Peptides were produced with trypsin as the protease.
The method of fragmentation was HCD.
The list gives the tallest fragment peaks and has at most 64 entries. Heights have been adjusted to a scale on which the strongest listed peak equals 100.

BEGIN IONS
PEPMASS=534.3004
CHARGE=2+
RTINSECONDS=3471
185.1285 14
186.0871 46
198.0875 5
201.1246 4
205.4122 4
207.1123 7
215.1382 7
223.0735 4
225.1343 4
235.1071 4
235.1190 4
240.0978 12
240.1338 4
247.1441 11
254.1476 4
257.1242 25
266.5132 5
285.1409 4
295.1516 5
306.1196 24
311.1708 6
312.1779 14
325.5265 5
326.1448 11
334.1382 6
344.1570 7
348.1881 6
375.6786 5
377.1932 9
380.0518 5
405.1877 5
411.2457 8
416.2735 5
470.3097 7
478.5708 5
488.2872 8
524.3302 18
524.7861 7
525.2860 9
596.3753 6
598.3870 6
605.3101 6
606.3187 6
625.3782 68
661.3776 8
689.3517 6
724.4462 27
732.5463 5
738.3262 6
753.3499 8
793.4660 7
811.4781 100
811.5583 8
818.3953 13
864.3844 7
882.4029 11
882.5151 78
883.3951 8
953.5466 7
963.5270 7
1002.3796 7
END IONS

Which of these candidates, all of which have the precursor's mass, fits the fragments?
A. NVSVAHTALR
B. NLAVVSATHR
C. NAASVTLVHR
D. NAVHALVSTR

The answer is C. Matched b and y ions by option: 1 for A, 2 for B, 11 for C and 3 for D.

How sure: 0.99
Identified fragments: b2 186.0871, int(VT) 201.1246, int(TL) 215.1382, b3-NH3 240.0978, b3 257.1242, y2-NH3 295.1516, y2 312.1779, b4-H2O 326.1448, b4 344.1570, y3 411.2457, y4 524.3302, y5 625.3782, y6 724.4462, y7-H2O 793.4660, y7 811.4781, y8 882.5151, y9 953.5466